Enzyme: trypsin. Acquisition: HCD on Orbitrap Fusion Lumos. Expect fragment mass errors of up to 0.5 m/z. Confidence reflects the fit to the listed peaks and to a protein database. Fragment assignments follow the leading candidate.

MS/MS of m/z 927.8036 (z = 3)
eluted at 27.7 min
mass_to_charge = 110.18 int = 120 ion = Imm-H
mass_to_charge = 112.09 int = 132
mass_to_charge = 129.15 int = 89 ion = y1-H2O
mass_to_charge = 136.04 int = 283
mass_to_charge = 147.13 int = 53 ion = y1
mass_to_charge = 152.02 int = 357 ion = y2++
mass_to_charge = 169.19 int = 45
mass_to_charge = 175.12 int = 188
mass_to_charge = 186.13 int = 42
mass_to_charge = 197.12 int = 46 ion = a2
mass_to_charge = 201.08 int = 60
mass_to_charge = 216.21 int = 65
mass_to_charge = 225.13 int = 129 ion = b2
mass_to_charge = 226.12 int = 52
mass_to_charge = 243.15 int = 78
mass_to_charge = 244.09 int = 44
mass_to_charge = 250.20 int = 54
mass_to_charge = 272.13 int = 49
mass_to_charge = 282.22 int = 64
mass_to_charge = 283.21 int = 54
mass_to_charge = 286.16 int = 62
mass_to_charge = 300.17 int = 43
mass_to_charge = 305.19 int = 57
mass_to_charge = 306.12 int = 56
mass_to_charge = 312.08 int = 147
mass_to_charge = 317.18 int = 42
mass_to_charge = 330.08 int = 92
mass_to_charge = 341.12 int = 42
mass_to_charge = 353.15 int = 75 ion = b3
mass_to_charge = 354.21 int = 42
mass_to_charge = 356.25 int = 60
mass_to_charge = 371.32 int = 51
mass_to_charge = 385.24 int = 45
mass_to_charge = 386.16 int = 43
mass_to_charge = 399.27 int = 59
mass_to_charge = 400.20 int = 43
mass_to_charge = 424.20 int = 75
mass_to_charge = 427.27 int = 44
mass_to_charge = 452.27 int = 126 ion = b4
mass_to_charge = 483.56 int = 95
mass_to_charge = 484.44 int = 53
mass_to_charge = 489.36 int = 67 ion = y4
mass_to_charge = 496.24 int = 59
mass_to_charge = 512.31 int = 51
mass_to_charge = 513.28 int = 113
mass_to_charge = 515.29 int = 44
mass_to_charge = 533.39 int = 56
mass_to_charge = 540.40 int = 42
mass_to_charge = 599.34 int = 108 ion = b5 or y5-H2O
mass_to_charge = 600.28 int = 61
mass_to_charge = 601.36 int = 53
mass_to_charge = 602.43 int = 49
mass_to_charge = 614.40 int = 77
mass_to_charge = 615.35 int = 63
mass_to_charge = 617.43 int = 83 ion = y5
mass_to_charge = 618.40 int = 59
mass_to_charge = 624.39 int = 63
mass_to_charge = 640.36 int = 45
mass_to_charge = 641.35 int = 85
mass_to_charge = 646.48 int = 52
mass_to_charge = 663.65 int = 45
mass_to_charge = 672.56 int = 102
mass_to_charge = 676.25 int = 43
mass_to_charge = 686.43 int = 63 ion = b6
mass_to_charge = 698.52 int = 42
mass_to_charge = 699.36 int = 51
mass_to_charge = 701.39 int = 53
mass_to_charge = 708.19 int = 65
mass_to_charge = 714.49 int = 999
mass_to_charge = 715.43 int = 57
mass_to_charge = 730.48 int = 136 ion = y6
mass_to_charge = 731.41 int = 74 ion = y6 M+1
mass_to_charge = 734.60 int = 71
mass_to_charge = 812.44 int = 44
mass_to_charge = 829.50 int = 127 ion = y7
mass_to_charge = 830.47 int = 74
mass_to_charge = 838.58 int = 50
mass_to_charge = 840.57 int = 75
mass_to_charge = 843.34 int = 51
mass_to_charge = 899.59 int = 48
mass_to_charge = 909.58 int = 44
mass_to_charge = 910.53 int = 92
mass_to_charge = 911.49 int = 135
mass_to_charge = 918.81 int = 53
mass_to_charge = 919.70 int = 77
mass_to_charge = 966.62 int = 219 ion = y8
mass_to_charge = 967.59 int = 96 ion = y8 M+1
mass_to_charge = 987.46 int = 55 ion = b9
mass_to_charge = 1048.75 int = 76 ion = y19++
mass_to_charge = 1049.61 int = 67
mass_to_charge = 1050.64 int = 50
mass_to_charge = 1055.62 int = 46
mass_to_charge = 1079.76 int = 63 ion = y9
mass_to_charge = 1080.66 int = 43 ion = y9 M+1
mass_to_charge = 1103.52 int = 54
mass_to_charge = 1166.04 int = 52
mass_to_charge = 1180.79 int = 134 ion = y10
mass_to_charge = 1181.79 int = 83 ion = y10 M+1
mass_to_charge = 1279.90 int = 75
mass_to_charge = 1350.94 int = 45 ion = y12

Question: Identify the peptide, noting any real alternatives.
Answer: HSQVFSTAEDNQSAVTIHVLQGERK
Conf.: firm, 99%
Runners-up: none

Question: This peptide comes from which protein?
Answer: Chaperone protein DnaK (dnaK, P0A6Z0), residues 422 to 446.

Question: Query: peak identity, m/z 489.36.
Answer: The ion observed at m/z 489.36 is y4. It represents the last 4 residues (GERK), charge 1+.